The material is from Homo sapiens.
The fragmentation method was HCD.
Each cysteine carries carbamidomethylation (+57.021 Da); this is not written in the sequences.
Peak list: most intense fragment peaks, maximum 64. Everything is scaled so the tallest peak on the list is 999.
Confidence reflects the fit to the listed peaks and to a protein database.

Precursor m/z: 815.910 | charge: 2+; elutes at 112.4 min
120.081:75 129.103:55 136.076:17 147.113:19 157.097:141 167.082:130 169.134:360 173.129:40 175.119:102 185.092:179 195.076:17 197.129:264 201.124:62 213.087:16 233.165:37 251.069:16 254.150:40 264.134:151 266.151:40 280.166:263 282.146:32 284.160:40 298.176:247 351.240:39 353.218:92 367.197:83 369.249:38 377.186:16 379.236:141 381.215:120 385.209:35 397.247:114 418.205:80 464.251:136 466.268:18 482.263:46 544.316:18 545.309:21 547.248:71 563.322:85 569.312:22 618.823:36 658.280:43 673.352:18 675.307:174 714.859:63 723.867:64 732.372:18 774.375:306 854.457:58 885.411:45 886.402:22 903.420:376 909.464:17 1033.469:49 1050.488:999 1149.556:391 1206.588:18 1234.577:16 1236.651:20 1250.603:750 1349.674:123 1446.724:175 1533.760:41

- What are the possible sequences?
  PSPVTVFEVQENER
Est. probability: 0.99

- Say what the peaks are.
  y(8) at 1050.488, y(10) at 1250.603, y(9) at 1149.556, y(7) at 903.420, internal PV-CO at 169.134, y(6) at 774.375, internal PV at 197.129, internal PVT-H2O at 280.166, internal PVT at 298.176, b(2) at 185.092, y(12) at 1446.724, y(5) at 675.307, b(3)-H2O at 264.134, a(2) at 157.097, b(5)-H2O at 464.251, b(2)-H2O at 167.082, y(11) at 1349.674, b(4) at 381.215, internal PVTV at 397.247, y(1) at 175.119, a(4) at 353.218, b(6)-H2O at 563.322, y(3) at 418.205, imm(F) at 120.081, y(4) at 547.248, y(12)++ at 723.867, y(12)-H2O++ at 714.859, internal VT at 201.124, y(8)-NH3 at 1033.469, b(5) at 482.263, y(7)-H2O at 885.411, y(5)-NH3 at 658.280, y(13) at 1533.760, internal VT-CO at 173.129, internal SPV-H2O at 266.151, internal SPV at 284.160, a(3) at 254.150, internal SPVT at 385.209, b(3) at 282.146, internal PVTVF at 544.316

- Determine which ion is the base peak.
  m/z 1050.488 is assigned as y(8), that is, the last 8 residues (FEVQENER), charge 1+.

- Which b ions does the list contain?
  b2, b3, b4 and b5.

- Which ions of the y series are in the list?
  y1, y3, y4, y5, y6, y7, y8, y9, y10, y11, y12 and y13.